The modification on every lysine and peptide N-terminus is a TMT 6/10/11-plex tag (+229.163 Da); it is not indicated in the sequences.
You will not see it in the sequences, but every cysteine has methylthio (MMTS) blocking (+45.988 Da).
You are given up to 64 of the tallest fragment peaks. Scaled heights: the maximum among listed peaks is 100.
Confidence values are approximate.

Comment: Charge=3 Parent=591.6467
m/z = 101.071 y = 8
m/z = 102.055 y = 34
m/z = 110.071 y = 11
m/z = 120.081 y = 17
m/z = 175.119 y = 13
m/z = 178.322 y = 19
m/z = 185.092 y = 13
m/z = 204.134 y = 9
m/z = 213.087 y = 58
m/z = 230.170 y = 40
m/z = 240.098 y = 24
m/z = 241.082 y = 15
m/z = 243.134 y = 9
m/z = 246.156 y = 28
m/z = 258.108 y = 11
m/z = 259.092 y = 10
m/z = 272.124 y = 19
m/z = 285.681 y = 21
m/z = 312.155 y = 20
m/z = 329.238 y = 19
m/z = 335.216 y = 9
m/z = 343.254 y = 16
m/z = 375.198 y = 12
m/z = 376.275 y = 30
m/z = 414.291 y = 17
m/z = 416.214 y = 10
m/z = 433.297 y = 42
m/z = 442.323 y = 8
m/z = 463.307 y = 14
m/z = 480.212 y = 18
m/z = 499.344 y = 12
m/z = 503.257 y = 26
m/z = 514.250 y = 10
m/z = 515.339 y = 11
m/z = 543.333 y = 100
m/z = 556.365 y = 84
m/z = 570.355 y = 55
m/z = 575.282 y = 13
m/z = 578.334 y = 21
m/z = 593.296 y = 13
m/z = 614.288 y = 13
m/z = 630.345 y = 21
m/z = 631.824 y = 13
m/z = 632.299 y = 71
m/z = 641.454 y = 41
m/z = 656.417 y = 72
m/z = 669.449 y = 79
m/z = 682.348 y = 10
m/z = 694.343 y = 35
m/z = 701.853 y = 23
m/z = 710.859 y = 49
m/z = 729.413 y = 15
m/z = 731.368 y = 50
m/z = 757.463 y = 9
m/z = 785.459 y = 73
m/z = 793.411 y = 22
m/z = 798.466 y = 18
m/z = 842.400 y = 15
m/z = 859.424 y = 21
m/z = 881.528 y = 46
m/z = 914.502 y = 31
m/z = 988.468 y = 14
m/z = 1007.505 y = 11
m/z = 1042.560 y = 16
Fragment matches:
mz,ion
175.12,y1
246.16,y2
375.20,y3
503.26,y4
632.30,y5
731.37,y6
859.42,y7
988.47,y8
343.25,b1
414.29,b2
543.33,b3
656.42,b4
785.46,b5
914.50,b6
1042.56,b7
614.29,y5-H2O
842.40,y7-NH3
515.34,a3
757.46,a5
101.07,imm(Q)
102.06,imm(E)
230.17,tag ion
Best candidate: IAQ(deam)LEEQVEQEAR - 99%
PTMs: deamidation on Q3; Error: +1.6 ppm; Share of listed intensity explained: 41%; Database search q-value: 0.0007; Protein: Myosin-11 (Myh11, O08638); Organism: Mus musculus; Observed mass: 1771.918 Da; Residues whose order the peaks leave open: none

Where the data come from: The sample is from Mus musculus. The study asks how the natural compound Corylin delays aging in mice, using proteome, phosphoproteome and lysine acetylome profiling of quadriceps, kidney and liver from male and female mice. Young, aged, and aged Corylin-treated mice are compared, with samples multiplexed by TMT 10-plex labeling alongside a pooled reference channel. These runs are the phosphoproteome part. The sample: strain: C57BL/6J; material: quadriceps muscle; extract: TiO2 phosphopeptide enrichment (acetyl-lysine flow-through); sex: female; mixed groups: young, aged, aged + Corylin, pooled reference. Proteins were subjected to digestion with trypsin. Instrument used: Orbitrap Fusion Lumos.